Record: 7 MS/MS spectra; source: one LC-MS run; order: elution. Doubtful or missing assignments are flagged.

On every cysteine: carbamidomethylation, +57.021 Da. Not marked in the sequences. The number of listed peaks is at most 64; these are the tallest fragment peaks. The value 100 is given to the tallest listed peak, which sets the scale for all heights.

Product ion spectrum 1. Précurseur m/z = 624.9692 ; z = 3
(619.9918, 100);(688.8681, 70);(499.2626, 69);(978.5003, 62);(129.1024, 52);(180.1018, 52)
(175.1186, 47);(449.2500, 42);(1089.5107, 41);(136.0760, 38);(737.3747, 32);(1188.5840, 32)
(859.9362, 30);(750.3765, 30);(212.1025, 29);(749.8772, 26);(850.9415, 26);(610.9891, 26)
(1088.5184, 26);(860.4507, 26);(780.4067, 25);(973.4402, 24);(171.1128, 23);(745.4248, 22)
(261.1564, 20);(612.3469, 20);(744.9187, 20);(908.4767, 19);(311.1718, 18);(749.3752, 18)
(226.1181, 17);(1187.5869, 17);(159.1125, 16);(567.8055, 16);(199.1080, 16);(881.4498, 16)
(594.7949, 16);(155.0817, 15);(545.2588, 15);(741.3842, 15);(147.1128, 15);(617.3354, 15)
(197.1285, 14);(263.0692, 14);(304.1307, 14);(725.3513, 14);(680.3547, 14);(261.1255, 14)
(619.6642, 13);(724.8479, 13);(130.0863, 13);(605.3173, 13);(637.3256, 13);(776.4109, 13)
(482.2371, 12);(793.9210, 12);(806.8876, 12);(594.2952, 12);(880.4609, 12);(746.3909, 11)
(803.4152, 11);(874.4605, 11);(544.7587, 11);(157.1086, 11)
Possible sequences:
  IM[Oxidation]DPNVVGQEHYEVAR	probable
Residues whose order the peaks leave open: I1-M2, P4-V6, G8-H11, Y12-A15
Peak assignments:
175.1186: y1
637.3256: y5
1088.5184: y9
544.7587: y9^2
1187.5869: y10
594.2952: y10^2
749.3752: y13^2
806.8876: y14^2
261.1255: b2
157.1086: y1-18
197.1285: b2-64
136.0760: imm Y
594.7949: y10^2 isotope
749.8772: y13^2 isotope
750.3765: y13^2 2nd isotope
Another precursor seems to contribute: RNLDIERPTYTNLNR (3+), giving b4 499.2626, b5 612.3469, y5 617.3354, b6 741.3842, y7 881.4498, y8 978.5003

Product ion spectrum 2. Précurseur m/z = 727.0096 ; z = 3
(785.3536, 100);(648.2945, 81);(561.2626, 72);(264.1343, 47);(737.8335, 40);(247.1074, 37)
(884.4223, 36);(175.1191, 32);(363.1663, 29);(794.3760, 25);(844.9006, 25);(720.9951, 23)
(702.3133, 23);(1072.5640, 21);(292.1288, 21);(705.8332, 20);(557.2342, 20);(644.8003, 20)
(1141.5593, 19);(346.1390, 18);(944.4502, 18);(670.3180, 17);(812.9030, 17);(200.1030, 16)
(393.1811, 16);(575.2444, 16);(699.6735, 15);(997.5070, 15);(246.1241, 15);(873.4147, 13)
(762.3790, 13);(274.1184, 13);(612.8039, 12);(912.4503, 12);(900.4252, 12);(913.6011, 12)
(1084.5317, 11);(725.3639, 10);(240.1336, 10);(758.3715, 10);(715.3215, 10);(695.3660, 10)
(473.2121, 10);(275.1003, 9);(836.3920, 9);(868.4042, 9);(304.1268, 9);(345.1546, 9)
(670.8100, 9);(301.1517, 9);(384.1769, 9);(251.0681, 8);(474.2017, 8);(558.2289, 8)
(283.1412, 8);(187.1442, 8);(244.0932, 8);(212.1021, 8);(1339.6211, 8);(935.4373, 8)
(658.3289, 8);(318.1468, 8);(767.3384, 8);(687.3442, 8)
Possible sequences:
  QYAQTLADM[Oxidation]GSLVHSPSSDR	secure
Protein match: SCP domain-containing protein (pdam_00009152, A0A3M6U8N4)
Residues whose order the peaks leave open: Q1-Y2, P16-D19
Peak assignments:
175.1191: y1
561.2626: y5
648.2945: y6
785.3536: y7
393.1811: y7^2
884.4223: y8
997.5070: y9
1084.5317: y10
1141.5593: y11
644.8003: y12^2
702.3133: y13^2
737.8335: y14^2
794.3760: y15^2
844.9006: y16^2
944.4502: y18^2
292.1288: b2
363.1663: b3
767.3384: y7-18
384.1769: y7-18^2
612.8039: y12-64^2
1339.6211: y13-64
670.3180: y13-64^2
705.8332: y14-64^2
762.3790: y15-64^2
812.9030: y16-64^2
836.3920: y16-17^2
912.4503: y18-64^2
935.4373: y18-18^2
274.1184: b2-18
275.1003: b2-17
345.1546: b3-18
346.1390: b3-17
473.2121: b4-18
474.2017: b4-17
575.2444: b5-17
687.3442: b6-18
873.4147: b8-18
264.1343: a2
200.1030: internal AQ
283.1412: internal AQT-18
301.1517: internal AQT

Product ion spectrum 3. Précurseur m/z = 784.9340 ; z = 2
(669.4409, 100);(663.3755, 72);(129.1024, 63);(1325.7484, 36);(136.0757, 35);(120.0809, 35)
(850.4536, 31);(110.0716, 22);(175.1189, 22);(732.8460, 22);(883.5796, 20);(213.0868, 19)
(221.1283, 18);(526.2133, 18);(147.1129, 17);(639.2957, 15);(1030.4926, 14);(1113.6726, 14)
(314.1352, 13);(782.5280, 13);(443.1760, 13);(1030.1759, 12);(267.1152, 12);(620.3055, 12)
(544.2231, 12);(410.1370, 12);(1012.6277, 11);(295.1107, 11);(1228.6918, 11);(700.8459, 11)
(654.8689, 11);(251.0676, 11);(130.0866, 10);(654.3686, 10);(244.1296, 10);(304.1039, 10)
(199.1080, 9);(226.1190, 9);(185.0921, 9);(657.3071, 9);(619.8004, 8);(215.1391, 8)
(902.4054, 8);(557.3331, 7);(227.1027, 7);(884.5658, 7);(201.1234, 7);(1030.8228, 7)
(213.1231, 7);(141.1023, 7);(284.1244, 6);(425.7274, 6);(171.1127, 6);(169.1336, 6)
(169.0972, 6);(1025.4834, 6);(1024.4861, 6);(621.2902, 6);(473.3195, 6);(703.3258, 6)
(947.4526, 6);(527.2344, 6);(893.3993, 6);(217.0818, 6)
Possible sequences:
  SGVPDTETIPVGLRK	secure
Protein match: EF-hand domain-containing protein (pdam_00003990, A0A3M6TE70)
Residues whose order the peaks leave open: S1-V3, P10-V11, G12-R14
Peak assignments:
147.1129: y1
473.3195: y4
669.4409: y6
782.5280: y7
883.5796: y8
1012.6277: y9
1113.6726: y10
557.3331: y10^2
1228.6918: y11
1325.7484: y12
663.3755: y12^2
244.1296: b3
129.1024: y1-18
130.0866: y1-17
654.3686: y12-18^2
654.8689: y12-17^2
226.1190: b3-18
314.1352: internal PDT
443.1760: internal PDTE
544.2231: internal PDTET
657.3071: internal PDTETI

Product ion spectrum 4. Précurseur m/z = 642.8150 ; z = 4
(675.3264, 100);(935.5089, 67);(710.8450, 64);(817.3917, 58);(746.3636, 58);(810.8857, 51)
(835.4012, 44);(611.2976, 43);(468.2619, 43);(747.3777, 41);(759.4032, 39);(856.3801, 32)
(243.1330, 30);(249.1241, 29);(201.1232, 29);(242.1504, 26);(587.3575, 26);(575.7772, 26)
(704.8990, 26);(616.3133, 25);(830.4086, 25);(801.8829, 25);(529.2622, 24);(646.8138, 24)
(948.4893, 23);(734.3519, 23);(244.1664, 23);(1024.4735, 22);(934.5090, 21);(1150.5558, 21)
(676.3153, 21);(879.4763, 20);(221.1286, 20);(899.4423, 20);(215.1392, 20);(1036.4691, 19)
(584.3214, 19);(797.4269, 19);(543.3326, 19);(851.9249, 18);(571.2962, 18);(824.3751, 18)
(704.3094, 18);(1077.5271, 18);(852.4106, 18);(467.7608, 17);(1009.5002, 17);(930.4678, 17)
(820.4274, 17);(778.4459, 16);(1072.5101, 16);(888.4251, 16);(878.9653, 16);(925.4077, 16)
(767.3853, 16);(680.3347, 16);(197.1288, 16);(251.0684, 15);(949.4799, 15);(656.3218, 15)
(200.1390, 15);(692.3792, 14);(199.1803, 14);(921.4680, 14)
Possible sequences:
  IPATGMYTIEAAGAAGGHDKFTSSSK	probable
Protein match: Uncharacterized protein (pdam_00019317, A0A3M6V379)
Residues whose order the peaks leave open: I1-M6, G16-H18, D19-K20, F21-K26
Peak assignments:
656.3218: y6
899.4423: y8
1150.5558: y11
575.7772: y11^2
611.2976: y12^2
646.8138: y13^2
675.3264: y14^2
710.8450: y15^2
746.3636: y16^2
810.8857: y17^2
571.2962: b6
734.3519: b7
835.4012: b8
948.4893: b9
1077.5271: b10
767.3853: y7-17
801.8829: y17-18^2
817.3917: b8-18
930.4678: b9-18
1072.5101: b22-17^2
197.1288: internal TI-18
215.1392: internal TI
221.1286: internal FT-28
243.1330: internal IE
249.1241: internal FT

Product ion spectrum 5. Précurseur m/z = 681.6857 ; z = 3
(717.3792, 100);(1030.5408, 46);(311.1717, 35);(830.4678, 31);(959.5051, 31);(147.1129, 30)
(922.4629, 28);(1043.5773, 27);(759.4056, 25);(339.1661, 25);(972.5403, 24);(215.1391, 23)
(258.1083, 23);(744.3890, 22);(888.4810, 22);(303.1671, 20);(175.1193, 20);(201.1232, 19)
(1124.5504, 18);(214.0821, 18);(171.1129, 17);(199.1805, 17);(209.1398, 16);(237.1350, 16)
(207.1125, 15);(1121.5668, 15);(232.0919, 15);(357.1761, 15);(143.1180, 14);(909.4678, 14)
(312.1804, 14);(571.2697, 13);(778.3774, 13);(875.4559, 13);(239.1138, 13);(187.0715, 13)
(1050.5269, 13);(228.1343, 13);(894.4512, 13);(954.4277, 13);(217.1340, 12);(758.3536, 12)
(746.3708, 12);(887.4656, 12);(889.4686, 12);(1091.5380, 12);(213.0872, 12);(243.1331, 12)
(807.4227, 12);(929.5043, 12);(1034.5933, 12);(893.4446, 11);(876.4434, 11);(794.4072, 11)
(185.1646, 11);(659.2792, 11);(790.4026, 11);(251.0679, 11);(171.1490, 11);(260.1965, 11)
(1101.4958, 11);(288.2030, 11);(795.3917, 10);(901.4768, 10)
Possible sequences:
  EGAVVVDCGINVIPDETKK	probable
Residues whose order the peaks leave open: E1-G2, V6-I10, N11-V12, P14-K18
Peak assignments:
147.1129: y1
717.3792: y6
830.4678: y7
1043.5773: y9
794.4072: y14^2
187.0715: b2
258.1083: b3
357.1761: b4
339.1661: b4-18
228.1343: internal GAV
571.2697: internal PDETK

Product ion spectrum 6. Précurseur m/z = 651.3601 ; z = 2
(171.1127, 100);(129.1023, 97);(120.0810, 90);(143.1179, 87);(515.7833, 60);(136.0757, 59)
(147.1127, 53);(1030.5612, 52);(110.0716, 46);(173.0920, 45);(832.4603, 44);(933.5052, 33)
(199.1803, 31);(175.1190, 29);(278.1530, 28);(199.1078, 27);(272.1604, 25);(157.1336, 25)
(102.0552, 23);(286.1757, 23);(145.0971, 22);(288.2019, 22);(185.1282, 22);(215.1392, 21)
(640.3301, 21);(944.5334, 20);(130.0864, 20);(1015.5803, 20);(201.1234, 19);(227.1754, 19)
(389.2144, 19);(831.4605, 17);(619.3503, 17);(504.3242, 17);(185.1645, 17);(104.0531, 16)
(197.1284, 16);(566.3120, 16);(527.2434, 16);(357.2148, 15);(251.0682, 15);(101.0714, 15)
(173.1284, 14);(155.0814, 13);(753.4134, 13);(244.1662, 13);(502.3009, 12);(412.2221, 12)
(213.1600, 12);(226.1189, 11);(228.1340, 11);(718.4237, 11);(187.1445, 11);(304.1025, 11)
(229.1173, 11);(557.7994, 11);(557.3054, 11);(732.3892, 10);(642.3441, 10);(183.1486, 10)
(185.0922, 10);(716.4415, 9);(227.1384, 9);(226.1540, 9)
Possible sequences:
  GITPTNVDLIMK	secure
Protein match: RRM domain-containing protein (PMEA_00010281, A0AAU9VM22)
Residues whose order the peaks leave open: G1-I2
Peak assignments:
147.1127: y1
278.1530: y2
504.3242: y4
619.3503: y5
718.4237: y6
832.4603: y7
933.5052: y8
1030.5612: y9
515.7833: y9^2
566.3120: y10^2
171.1127: b2
272.1604: b3
129.1023: y1-18
130.0864: y1-17
557.3054: y10-18^2
557.7994: y10-17^2
143.1179: a2
244.1662: a3
412.2221: internal PTNV
527.2434: internal PTNVD
640.3301: internal PTNVDL
104.0531: imm M
Another precursor seems to contribute: TAIAIDTIINQK (2+), giving b2 173.0920, b3 286.1757, b4 357.2148, y3 389.2144, y4 502.3009, y7 831.4605, y9 1015.5803

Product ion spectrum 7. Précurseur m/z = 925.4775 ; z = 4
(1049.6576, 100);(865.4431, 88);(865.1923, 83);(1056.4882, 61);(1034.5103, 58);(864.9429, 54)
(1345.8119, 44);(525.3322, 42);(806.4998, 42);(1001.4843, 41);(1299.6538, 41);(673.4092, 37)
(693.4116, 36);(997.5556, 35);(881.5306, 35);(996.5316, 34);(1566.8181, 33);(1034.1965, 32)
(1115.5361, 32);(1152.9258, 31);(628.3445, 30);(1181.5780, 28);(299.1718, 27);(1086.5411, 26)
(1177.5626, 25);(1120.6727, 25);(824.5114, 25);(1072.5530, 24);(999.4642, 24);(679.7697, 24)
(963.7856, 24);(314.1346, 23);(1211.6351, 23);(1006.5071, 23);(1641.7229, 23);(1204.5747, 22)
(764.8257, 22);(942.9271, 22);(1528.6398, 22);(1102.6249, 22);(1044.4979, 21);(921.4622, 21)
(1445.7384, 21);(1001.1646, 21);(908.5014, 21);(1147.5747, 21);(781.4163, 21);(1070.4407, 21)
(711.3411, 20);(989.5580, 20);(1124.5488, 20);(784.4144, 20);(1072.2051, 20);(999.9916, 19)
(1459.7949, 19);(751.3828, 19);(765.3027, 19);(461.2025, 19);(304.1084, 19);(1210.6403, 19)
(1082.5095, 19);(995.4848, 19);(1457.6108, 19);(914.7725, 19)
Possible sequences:
  EIPSEFLHEDDQCVAIKDINPQAPVHFLVIPK	uncertain
Peak assignments:
1049.6576: y9
525.3322: y9^2
1345.8119: y12
673.4092: y12^2
1152.9258: y30^3
1082.5095: b9
1177.5626: b20^2

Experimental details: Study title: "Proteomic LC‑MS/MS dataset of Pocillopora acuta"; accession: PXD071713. The sample analysed here came from Pocillopora acuta. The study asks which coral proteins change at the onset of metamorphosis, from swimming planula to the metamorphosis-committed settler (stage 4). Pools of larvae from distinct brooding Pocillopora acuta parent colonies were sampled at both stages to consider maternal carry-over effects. Pools of 10 larvae extracted with TFA and neutralised with Tris, reduced (TCEP), alkylated (chloroacetamide), trypsin-digested and C18-desalted. NanoLC on CSH C18 with a 45 min gradient, Q Exactive HF, positive ESI, Top20 DDA. Sample conditions: material: whole larvae (pool of 10); time: planula larva. The sample was digested using trypsin. Spectra were acquired by HCD fragmentation; the instrument was Q Exactive HF.